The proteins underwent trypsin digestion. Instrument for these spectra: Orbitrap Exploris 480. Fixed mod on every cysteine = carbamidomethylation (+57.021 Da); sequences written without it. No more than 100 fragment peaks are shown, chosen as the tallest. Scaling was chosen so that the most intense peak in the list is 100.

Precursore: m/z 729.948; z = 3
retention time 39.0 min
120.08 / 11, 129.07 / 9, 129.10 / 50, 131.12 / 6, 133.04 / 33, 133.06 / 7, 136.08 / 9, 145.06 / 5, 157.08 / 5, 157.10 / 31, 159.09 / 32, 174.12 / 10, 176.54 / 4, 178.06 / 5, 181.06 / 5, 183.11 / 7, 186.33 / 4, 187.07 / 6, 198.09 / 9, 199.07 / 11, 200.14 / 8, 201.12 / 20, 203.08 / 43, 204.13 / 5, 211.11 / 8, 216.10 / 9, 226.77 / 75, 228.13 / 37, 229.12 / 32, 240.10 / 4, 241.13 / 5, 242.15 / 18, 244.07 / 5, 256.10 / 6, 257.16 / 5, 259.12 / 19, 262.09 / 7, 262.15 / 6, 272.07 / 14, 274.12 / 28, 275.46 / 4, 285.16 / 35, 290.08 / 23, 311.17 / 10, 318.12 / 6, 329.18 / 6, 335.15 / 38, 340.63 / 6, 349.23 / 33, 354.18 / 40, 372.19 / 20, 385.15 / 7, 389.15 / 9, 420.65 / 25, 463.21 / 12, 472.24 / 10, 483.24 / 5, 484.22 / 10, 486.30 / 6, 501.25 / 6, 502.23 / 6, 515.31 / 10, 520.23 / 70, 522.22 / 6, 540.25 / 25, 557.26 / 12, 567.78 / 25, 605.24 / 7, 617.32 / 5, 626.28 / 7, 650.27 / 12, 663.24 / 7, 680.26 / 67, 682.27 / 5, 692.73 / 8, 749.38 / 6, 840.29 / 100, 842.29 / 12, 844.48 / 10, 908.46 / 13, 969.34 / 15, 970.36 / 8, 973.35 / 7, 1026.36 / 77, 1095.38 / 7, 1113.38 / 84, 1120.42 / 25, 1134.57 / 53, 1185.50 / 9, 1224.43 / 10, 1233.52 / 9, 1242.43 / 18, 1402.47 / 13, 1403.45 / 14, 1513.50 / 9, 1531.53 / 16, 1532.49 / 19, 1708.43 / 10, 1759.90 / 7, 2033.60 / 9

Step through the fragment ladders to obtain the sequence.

The neutral mass of the precursor (m/z 729.948, 3+) is 2186.822 Da.

y ladder from the C-terminus, baseline water + proton = 19.018:
y2 335.15: +316.13 = perhaps C(+57.02) + R (order unknown)
y3 463.21: +128.06 = Q
y4 520.23: +57.02 = G
y5 680.26: +160.03 = C(+57.02)
y6 840.29: +160.03 = C(+57.02)
y7 969.34: +129.05 = E
y8 1026.36: +57.02 = G
y9 1113.38: +87.02 = S
y10 1242.43: +129.05 = E
y11 1402.47: +160.04 = C(+57.02)
Going from the last y ion to the whole peptide (MH+): 785.36 = a stretch of undetermined residues

b ladder as read from the N-terminus, with a proton (1.007) as the base:
b? 157.10: +156.09 = perhaps R, or G + V (order unknown)
b? 285.16: +128.06 = Q
b? 372.19: +87.03 = S

From b 372.19, y 1402.47 and the neutral mass: 414.18 = a stretch of undetermined residues

From these steps alone: <gap 156.09>QS<gap 414.18>CESGECCGQ<gap 316.13>.

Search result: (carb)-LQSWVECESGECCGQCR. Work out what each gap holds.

156.09 = (carb)-L (calculated 156.090)
414.18 = WVE (calculated 414.190)
316.13 = C(cam)R (calculated 316.132)
Calculated mass 2186.824 Da; observed 2186.822 Da.

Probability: 0.90
Identified fragments:
ion	m/z
a1	129.10
immonium C(cam)	133.04
int SG	145.06
b1	157.10
immonium W	159.09
int GE	187.07
int QS-H2O	198.09
int VE-CO	201.12
int VE-H2O	211.11
int QS	216.10
int VE	229.12
a2	257.16
int EC-CO	262.09
int EC-H2O	272.07
int SW	274.12
b2	285.16
int EC	290.08
y2-NH3	318.12
y2	335.15
y5(2+)	340.63
b3-H2O	354.18
b3	372.19
int VEC	389.15
y6(2+)	420.65
y3	463.21
int QSWV	501.25
int SWVE	502.23
y4	520.23
b4-H2O	540.25
y5-NH3	663.24
y5	680.26
y11-H2O(2+)	692.73
y6	840.29
y7	969.34
y8	1026.36
y9-H2O	1095.38
y9	1113.38
y10-H2O	1224.43
y10	1242.43
y11	1402.47
y12-H2O	1513.50